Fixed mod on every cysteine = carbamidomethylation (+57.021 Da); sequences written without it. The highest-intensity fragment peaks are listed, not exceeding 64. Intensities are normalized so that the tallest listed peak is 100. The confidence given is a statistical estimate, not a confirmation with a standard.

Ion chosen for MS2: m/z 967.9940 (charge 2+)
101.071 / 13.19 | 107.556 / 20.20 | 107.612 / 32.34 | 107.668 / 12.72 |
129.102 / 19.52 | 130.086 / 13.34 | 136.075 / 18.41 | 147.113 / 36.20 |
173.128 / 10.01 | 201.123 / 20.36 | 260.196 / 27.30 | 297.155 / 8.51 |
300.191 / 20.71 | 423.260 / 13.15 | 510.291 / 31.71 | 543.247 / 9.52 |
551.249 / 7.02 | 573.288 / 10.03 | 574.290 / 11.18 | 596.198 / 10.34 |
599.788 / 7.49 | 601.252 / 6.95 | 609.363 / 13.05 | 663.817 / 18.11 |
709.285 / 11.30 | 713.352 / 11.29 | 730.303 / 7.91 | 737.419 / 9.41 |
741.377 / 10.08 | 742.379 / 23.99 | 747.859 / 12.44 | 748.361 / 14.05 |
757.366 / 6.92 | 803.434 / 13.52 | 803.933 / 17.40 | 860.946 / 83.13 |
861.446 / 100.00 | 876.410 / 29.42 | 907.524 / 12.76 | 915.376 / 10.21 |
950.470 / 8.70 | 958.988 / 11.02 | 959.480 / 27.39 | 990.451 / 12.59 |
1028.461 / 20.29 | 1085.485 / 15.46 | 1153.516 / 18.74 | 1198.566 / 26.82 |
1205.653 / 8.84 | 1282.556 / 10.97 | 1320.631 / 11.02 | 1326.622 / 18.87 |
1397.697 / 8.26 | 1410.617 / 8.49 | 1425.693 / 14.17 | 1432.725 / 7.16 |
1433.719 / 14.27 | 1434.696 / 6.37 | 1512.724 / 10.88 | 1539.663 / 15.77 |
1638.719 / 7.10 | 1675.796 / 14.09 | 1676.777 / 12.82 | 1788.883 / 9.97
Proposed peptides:
1) VDDRDEANLGLQVSYIK [almost certain]
PTMs: none; Formula: C83H135N23O30; Calculated monoisotopic mass: 1933.9745 Da; Precursor error: -0.6 ppm; Matched intensity: 65%; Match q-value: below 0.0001; Protein: DUF4136 domain-containing protein (DWX27_13710, A0A3E4KWV8); Residues: 90-106; Protein's organism: Bacteroides intestinalis
Fragment assignments: 147.113: y1, 260.196: y2, 423.260: y3, 510.291: y4, 609.363: y5, 737.419: y6, 907.524: y8, 803.434: y14^2, 860.946: y15^2, 601.252: b5, 730.303: b6, 915.376: b8, 1028.461: b9, 1085.485: b10, 543.247: b10^2, 1198.566: b11, 599.788: b11^2, 1326.622: b12, 663.817: b12^2, 1425.693: b13, 713.352: b13^2, 1512.724: b14, 1675.796: b15, 1788.883: b16, 129.102: y1-H2O, 130.086: y1-NH3, 1432.725: y13-NH3, 747.859: b14-H2O^2, 748.361: b14-NH3^2, 1397.697: a13, 958.988: precursor-H2O^2, 959.480: precursor-NH3^2, 101.071: imm(Q), 136.075: imm(Y), 803.933: y14^2 isotope, 861.446: y15^2 isotope

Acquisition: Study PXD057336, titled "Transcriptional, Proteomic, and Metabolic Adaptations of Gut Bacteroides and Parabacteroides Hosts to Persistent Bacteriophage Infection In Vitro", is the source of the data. Proteins were cut into peptides with trypsin. The spectra come from Orbitrap Exploris 480, and fragmentation was by HCD.